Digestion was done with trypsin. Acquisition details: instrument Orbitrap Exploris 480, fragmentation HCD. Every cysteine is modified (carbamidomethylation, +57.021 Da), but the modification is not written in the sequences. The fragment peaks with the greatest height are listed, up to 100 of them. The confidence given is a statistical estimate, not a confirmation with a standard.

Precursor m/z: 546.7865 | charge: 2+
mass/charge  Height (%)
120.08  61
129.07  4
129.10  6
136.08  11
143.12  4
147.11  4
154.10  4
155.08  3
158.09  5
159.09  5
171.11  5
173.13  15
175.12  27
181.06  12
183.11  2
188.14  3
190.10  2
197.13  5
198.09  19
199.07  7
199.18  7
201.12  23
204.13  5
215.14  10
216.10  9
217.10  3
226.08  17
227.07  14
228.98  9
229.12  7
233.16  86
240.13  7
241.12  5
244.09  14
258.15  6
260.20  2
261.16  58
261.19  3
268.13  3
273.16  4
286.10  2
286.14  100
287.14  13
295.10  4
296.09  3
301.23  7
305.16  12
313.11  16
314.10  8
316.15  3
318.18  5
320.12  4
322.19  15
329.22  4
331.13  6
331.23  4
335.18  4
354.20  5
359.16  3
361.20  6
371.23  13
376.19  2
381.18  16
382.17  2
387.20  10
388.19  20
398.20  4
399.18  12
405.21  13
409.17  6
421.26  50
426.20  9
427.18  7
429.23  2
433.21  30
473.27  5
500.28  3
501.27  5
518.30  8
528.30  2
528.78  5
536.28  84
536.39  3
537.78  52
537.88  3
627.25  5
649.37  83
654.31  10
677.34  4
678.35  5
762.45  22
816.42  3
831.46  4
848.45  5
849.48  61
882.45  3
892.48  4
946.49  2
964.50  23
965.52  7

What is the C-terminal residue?
That is arginine (R).

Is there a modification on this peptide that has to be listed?
No modifications to list.

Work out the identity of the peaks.
ion	m/z
y1 +R	175.12
y2 +F	322.19
y3 +V	421.26
y4 +D	536.28
y5 +I	649.37
y6 +L	762.45
y7 +S	849.48
y8 +D	964.50
b2 +QD	244.09
b3 +S	331.13
y1-NH3	158.09
y2-NH3	305.16
b2-H2O	226.08
b2-NH3	227.07
b3-H2O	313.11
b3-NH3	314.10
b4-H2O	426.20
b4-NH3	427.18
b6-H2O	654.31
a2	216.10
prec-H2O(2+)	537.78
internal SL-CO	173.13
internal SL-H2O	183.11
internal SL	201.12
internal ID	229.12
internal DSL	316.15
internal DSLI	429.23
imm F	120.08

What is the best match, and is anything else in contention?
QDSLIDVFR
Certainty: 99%

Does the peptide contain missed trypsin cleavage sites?
No.